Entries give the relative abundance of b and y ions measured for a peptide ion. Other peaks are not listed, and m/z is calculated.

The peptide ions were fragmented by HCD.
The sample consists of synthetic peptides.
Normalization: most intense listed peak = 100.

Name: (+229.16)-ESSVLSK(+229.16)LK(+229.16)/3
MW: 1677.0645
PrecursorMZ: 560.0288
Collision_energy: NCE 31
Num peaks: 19
359.213 57 b1
376.276 61 y1
423.812 16 y3++
446.245 14 b2
467.328 44 y4++
489.360 31 y2
523.871 45 y5++
533.277 17 b3
573.405 18 y6++
595.363 56 b7++
616.921 31 y7++
632.345 26 b4
651.905 49 b8++
660.437 100 y8++
745.429 24 b5
832.461 7 b6
846.618 5 y3
933.650 12 y4
1046.734 4 y5

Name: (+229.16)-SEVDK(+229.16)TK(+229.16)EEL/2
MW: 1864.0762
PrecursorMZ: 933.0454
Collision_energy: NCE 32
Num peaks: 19
317.202 13 b1
446.245 19 b2
545.313 12 b3
559.827 2 b6++
603.379 100 y6++
660.340 69 b4
660.892 6 y7++
710.427 18 y8++
738.455 33 b7++
747.445 11 y4
774.948 9 y9++
802.977 61 b8++
848.493 14 y5
867.498 93 b9++
1017.598 9 b5
1118.646 4 b6
1205.751 38 y6
1320.777 9 y7
1419.846 7 y8

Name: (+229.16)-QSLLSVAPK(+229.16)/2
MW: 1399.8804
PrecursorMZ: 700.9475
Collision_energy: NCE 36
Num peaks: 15
358.229 29 b1
376.276 27 y1
445.261 30 b2
473.328 100 y2
544.366 46 y3
558.345 39 b3
643.434 22 y4
671.429 38 b4
730.466 39 y5
758.461 39 b5
843.550 20 y6
857.529 27 b6
928.567 51 b7
956.634 7 y7
1043.666 22 y8

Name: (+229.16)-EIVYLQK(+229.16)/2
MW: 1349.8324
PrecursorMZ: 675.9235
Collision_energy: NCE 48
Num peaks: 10
359.213 100 b1
376.276 20 y1
472.297 53 b2
504.334 11 y2
571.365 32 b3
617.418 6 y3
734.429 10 b4
780.482 4 y4
847.513 1 b5
879.550 1 y5

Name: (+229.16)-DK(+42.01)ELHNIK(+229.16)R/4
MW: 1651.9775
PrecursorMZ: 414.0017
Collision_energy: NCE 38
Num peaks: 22
175.119 25 y1
258.155 4 b2++
266.692 3 y2++
299.526 28 y5+++
322.676 2 b3++
323.234 10 y3++
337.220 3 y6+++
345.197 26 b1
380.256 67 y4++
436.936 2 y8+++
447.748 5 b5++
448.785 100 y5++
493.629 4 b8+++
504.769 5 b6++
505.327 31 y6++
515.303 47 b2
569.848 14 y7++
644.345 53 b3
645.461 1 y3
654.901 2 y8++
757.429 13 b4
759.504 2 y4

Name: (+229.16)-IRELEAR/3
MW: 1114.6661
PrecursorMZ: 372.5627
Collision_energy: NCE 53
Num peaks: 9
175.119 100 y1
246.156 64 y2
250.181 20 b2++
314.703 9 b3++
343.254 31 b1
371.245 9 b4++
375.199 13 y3
488.283 7 y4
617.325 3 y5

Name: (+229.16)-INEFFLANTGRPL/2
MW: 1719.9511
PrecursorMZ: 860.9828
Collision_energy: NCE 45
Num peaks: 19
229.155 100 y2
329.188 5 y6++
343.254 60 b1
385.256 6 y3
442.277 13 y4
457.297 45 b2
543.325 7 y5
586.340 99 b3
657.368 6 y6
728.405 10 y7
733.408 80 b4
841.489 6 y8
880.477 59 b5
988.557 5 y9
993.561 15 b6
1064.598 6 b7
1135.626 7 y10
1264.668 3 y11
1378.711 5 y12